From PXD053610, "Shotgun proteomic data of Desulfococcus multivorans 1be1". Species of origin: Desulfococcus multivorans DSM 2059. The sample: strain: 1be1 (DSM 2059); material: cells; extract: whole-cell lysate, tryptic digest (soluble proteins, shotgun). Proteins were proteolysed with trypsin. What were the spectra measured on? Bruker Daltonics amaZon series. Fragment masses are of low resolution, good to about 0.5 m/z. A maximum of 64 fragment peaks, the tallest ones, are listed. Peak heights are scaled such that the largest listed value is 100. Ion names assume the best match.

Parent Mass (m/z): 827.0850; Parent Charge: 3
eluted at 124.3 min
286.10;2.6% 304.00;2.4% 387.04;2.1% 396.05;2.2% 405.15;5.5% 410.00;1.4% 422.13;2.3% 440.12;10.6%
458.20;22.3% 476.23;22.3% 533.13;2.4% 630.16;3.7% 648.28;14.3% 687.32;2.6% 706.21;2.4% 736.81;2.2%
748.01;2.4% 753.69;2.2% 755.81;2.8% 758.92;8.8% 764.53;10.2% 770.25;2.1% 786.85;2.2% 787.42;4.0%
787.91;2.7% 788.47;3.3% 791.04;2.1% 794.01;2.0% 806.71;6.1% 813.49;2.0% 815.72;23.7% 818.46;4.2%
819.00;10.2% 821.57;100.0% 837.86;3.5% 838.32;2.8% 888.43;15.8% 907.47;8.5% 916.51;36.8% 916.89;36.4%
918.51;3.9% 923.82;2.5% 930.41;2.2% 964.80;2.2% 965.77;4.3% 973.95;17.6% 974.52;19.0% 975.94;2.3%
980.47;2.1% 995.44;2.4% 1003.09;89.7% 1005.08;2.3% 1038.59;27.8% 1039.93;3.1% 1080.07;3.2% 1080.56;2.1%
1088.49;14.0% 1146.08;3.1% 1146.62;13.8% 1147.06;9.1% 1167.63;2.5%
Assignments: y8 at 888.43, y18^2 at 916.51, y19^2 +D at 973.95, y22^2 +TAG at 1088.49, y23^2 +D at 1146.08, y23^3 at 764.53, b4 at 405.15, b5 +A at 476.23, b7 +GD at 648.28, b3-H2O at 286.10, b5-H2O at 458.20, a11 at 980.47, b10 or y18-H2O^2 at 907.47
ID: TSDTAGDGTTTATVLAQAIYAEGHK [90%]
PTMs: none
Chemical formula: C104H167N29O41
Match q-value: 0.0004
From protein: Chaperonin GroEL (groEL, S7TTN3)
Protein positions: 81-105
Organism: Desulfococcus multivorans
Observed mass: 2478.233 Da